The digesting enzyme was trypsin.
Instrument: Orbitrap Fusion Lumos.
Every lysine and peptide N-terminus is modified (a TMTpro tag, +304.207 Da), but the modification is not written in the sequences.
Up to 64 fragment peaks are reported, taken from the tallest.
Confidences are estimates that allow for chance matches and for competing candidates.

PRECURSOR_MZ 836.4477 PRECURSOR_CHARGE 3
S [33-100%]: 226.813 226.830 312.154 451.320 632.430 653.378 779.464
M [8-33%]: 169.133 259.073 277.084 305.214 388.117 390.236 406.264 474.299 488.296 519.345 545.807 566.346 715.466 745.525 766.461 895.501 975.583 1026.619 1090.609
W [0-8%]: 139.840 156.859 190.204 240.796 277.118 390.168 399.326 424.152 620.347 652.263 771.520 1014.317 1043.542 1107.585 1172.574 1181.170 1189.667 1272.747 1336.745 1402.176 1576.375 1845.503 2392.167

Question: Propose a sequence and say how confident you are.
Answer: TIIM[Oxidation]PVDVFEM[Oxidation]ELSDK (99%)

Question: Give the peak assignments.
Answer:
259.073	int EM[Oxidation]-H2O
277.084	int EM[Oxidation]
277.118	int FE
305.214	whole tag
312.154	int PVD
390.168	int M[Oxidation]EL
406.264	b1
424.152	int FEM[Oxidation]
451.320	y1
519.345	b2
566.346	y2
632.430	b3
653.378	y3
715.466	b4-CH4SO
766.461	y4
779.464	b4
895.501	y5
975.583	b6
1026.619	b7-CH4SO
1090.609	b7
1107.585	y7-CH4SO
1272.747	b9-CH4SO
1336.745	b9